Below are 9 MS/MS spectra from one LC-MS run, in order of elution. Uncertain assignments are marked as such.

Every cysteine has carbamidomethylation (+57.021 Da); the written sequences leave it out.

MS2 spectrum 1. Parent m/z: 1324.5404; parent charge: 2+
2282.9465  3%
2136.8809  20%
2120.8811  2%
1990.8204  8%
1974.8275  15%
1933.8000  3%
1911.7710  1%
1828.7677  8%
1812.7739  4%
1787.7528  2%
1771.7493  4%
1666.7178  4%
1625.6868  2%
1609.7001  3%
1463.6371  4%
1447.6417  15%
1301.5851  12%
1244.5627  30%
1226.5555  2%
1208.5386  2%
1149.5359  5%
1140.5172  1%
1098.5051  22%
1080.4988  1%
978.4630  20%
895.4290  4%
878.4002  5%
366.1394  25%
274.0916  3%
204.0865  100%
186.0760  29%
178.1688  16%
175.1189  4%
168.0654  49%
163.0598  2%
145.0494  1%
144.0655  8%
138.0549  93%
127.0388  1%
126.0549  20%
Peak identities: -
Peptide call: no peptide assigned

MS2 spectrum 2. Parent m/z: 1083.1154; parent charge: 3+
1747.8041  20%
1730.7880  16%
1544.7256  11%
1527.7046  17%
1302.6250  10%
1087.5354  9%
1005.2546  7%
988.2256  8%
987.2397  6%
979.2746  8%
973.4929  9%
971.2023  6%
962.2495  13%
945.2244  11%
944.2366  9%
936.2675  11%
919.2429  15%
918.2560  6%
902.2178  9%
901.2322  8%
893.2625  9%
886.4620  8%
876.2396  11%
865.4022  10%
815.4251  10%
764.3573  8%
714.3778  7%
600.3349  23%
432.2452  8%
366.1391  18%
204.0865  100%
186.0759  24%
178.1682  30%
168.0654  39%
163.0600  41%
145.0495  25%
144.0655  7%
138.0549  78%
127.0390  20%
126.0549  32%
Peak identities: 432.2452 is y4; 600.3349 is y6; 714.3778 is y7; 815.4251 is y8; 886.4620 is y9; 973.4929 is y10; 1087.5354 is y11; 1302.6250 is y14; 138.0549 is oxonium HexNAc fragment; 144.0655 is oxonium HexNAc fragment; 168.0654 is oxonium HexNAc-2H2O; 186.0759 is oxonium HexNAc-H2O; 204.0865 is oxonium HexNAc; 366.1391 is oxonium HexHexNAc; 1544.7256 is Y0; 1747.8041 is Y1
Peptide call: QN(+1702.58)GSANSATNPAGLDK (0.90)

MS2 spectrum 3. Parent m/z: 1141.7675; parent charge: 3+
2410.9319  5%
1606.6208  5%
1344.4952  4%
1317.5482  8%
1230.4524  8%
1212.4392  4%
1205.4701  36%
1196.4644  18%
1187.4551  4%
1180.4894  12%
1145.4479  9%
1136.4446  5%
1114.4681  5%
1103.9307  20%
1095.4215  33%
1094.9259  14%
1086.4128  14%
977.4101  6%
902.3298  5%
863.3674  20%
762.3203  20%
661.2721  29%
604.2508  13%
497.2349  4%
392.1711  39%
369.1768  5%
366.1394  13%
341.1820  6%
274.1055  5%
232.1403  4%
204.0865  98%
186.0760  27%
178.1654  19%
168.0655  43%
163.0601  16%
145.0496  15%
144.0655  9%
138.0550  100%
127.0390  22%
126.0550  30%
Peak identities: 232.1403 is y2; 392.1711 is y3; 604.2508 is y5; 661.2721 is y6; 762.3203 is y7; 863.3674 is y8; 977.4101 is y9; 1114.4681 is y10; 274.1055 is b3; 1230.4524 is b10; 1344.4952 is b11; 902.3298 is y15-NH3++; 369.1768 is b4-H2O; 497.2349 is b5-H2O; 1212.4392 is b10-H2O; 138.0550 is oxonium HexNAc fragment; 144.0655 is oxonium HexNAc fragment; 168.0655 is oxonium HexNAc-2H2O; 186.0760 is oxonium HexNAc-H2O; 204.0865 is oxonium HexNAc; 366.1394 is oxonium HexHexNAc; 1103.9307 is Y0++; 1205.4701 is Y1++
Peptide call: EGSLQCECEHN(+1216.42)TTGPDCGR (0.90)

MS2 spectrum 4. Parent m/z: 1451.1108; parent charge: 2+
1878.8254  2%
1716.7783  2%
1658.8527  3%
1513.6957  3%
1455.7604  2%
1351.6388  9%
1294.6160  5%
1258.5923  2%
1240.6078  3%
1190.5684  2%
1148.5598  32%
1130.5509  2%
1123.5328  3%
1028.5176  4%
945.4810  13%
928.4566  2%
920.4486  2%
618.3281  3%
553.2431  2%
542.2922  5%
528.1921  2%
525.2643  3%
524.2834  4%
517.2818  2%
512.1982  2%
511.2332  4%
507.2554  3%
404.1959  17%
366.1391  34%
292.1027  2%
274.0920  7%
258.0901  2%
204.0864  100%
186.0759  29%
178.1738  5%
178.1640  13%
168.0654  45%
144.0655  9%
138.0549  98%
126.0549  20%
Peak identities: 404.1959 is y3; 517.2818 is y4; 618.3281 is y5; 542.2922 is b6; 524.2834 is b6-H2O; 525.2643 is b6-NH3; 138.0549 is oxonium HexNAc fragment; 144.0655 is oxonium HexNAc fragment; 168.0654 is oxonium HexNAc-2H2O; 186.0759 is oxonium HexNAc-H2O; 204.0864 is oxonium HexNAc; 366.1391 is oxonium HexHexNAc; 512.1982 is oxonium HexHexNAcFuc; 528.1921 is oxonium Hex2HexNAc; 945.4810 is Y0; 1148.5598 is Y1; 1294.6160 is Y1+Fuc; 1351.6388 is Y2; 1513.6957 is Y3; 258.0901 is int PC
Peptide call: GGNVTLPCK, glycosylated (about 1956 Da of glycan, composition uncertain) (0.90)

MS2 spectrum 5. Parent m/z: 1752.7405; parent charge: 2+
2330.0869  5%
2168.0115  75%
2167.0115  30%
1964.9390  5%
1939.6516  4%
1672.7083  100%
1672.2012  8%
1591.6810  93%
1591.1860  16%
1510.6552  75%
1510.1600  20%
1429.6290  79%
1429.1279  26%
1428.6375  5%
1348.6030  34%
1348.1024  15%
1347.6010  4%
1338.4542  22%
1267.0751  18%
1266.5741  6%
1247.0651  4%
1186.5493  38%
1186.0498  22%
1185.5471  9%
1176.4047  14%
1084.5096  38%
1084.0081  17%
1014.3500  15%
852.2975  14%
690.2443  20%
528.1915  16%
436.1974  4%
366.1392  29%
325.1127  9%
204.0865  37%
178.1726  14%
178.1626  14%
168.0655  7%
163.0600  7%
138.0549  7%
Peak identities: -
Peptide call: no reliable match

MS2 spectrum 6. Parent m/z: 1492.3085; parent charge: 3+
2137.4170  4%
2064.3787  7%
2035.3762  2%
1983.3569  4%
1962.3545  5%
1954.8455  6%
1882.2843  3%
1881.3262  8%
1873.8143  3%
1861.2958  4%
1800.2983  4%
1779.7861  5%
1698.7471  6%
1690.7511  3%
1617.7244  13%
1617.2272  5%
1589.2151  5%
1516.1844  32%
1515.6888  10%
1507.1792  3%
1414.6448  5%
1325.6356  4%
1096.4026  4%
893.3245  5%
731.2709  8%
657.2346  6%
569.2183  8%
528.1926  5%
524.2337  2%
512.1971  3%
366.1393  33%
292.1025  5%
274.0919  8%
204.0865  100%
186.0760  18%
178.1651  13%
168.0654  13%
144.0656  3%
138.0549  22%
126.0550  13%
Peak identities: -
Peptide call: no confident match

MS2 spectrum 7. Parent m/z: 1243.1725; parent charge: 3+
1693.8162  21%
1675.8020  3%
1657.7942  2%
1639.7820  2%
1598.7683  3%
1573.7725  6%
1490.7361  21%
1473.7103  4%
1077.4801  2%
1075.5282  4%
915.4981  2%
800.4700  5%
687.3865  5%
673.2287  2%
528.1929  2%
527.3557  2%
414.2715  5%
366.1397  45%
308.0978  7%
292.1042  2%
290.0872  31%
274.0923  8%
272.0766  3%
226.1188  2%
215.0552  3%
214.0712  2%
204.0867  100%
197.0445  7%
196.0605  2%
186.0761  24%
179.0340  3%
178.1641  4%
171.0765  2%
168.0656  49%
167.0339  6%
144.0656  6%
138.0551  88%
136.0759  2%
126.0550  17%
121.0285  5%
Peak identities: 414.2715 is y4; 527.3557 is y5; 687.3865 is y6; 800.4700 is y7; 915.4981 is y8; 1075.5282 is y9; 1077.4801 is b9; 138.0551 is oxonium HexNAc fragment; 144.0656 is oxonium HexNAc fragment; 168.0656 is oxonium HexNAc-2H2O; 186.0761 is oxonium HexNAc-H2O; 204.0867 is oxonium HexNAc; 290.0872 is oxonium NeuGc-H2O; 308.0978 is oxonium NeuGc; 366.1397 is oxonium HexHexNAc; 528.1929 is oxonium Hex2HexNAc; 1490.7361 is Y0; 1693.8162 is Y1
Peptide call: NSTLCDLCIGPLK with an N-glycan of about 2237 Da, composition not settled (0.90)

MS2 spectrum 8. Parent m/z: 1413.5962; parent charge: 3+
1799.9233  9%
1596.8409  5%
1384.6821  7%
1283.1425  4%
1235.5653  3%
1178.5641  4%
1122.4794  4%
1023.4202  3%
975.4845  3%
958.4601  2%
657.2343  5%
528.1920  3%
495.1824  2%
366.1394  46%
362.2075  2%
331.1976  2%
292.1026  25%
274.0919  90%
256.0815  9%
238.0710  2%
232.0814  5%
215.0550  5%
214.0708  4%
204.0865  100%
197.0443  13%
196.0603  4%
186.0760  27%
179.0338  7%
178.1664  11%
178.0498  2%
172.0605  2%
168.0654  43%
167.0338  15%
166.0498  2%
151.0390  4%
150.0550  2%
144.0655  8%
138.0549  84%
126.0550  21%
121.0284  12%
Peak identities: 331.1976 is y3; 975.4845 is y9; 362.2075 is b3; 958.4601 is y9-NH3; 138.0549 is oxonium HexNAc fragment; 144.0655 is oxonium HexNAc fragment; 168.0654 is oxonium HexNAc-2H2O; 186.0760 is oxonium HexNAc-H2O; 204.0865 is oxonium HexNAc; 274.0919 is oxonium NeuAc-H2O; 292.1026 is oxonium NeuAc; 366.1394 is oxonium HexHexNAc; 528.1920 is oxonium Hex2HexNAc; 657.2343 is oxonium HexHexNAcNeuAc; 1596.8409 is Y0; 1799.9233 is Y1
Peptide call: TLFLFPN(+2641.93)QTGFPSK (0.90)

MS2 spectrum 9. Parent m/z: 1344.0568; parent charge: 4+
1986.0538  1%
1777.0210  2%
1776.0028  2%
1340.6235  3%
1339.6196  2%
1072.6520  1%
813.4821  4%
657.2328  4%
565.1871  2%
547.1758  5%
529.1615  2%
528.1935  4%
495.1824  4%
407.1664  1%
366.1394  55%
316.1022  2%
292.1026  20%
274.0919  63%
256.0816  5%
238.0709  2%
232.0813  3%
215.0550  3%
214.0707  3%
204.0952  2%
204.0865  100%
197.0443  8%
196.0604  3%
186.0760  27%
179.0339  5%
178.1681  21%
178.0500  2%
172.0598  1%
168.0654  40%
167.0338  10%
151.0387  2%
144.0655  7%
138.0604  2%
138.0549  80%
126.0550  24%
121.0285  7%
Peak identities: -
Peptide call: unassigned

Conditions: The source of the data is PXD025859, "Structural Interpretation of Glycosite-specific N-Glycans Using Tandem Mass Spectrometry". Conditions of this sample: organism: Mus musculus; material: brain; treatment: untreated; extract: C18 desalting, MAX then HILIC glycopeptide enrichment. Protein digestion was performed with trypsin. Fragmentation by HCD; spectra measured on Orbitrap Fusion Lumos.